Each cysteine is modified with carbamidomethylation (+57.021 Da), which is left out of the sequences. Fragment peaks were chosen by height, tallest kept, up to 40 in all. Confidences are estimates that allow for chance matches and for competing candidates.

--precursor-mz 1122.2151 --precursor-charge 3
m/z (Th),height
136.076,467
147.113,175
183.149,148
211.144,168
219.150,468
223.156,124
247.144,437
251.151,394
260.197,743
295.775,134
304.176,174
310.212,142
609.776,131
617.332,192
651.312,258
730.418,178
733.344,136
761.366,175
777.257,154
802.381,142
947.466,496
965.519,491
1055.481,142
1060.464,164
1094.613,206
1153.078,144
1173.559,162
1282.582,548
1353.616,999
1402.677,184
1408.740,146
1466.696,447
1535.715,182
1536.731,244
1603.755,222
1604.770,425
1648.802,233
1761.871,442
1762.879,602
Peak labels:
147.113  y1 +K
260.197  y2 +L
761.366  y6
947.466  y8 +SV
1282.582  y11 +GYD
1353.616  y12 +A
1466.696  y13 +L
1603.755  y14 +H
802.381  y14++
1153.078  y20++
247.144  b2 +FV
1060.464  b10
1173.559  b11 +L
651.312  b12++ +Q
1535.715  b14 +YA
1648.802  b15 +L
1761.871  b16 +L
219.150  a2
223.156  int. LH-CO
251.151  int. LH
136.076  imm Y
1604.770  y14 iso1
1762.879  b16 iso1
Best hit: FVLSAGHGCMLQYALLHLAGYDSVQEEDLK - highly likely
Modifications: only the fixed ones
Chemical formula: C150H230N38O46S2
Intensity explained: 74%
Bond coverage: 14 of 29
Neutral mass: 3363.623 Da

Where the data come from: Derived from Cajanus cajan. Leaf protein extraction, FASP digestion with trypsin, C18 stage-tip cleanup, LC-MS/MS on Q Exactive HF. The sample: material: leaf. The sample was digested using trypsin. Acquisition was done on Q Exactive HF.